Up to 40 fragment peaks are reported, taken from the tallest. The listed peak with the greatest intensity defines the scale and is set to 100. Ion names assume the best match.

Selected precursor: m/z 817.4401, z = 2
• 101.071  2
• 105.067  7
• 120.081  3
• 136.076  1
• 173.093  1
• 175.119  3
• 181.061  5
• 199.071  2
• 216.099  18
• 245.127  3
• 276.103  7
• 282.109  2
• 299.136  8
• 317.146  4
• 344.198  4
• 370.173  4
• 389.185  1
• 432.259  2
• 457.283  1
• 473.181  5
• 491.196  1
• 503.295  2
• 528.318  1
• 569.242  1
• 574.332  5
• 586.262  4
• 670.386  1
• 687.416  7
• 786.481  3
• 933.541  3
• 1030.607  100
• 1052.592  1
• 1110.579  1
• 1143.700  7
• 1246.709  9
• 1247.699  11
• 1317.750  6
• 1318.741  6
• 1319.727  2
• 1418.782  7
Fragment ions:
y1	175.119
y4	432.259
y5	503.295
y6	574.332
y7	687.416
y8	786.481
y9	933.541
y10	1030.607
y11	1143.700
y12	1246.709
y13	1317.750
y14	1418.782
b2	216.099
b3	317.146
b5	491.196
y2-NH3	245.127
y3-NH3	344.198
y7-NH3	670.386
b2-NH3	199.071
b3-H2O	299.136
b4-H2O	370.173
b5-H2O	473.181
b6-H2O	586.262
internal TA	173.093
internal TAC	276.103
internal TACL	389.185
internal LPFV	457.283
internal PFVLA	528.318
Imm-Q	101.071
Imm-F	120.081
Candidate: SQTACLPFVLAAAVSR
Chance of being right: 99%
Mods: none
Precursor mass error: -0.1 ppm
Share of listed intensity explained: 85%
Protein: Histone-lysine N-methyltransferase EHMT1 (EHMT1, Q9H9B1)
Position in protein: 272-287
Species: Homo sapiens
Precursor neutral mass: 1632.866 Da
Stretches of unproven order: S1-Q2, A13-S15

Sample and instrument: Sampled organism(s): Homo sapiens. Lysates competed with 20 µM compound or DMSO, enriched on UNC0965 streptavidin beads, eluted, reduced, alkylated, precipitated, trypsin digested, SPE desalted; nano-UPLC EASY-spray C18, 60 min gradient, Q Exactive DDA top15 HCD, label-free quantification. The sample was digested using trypsin. The instrument used was Q Exactive. Fragments with a clear isotope pattern were recalculated as singly charged ions.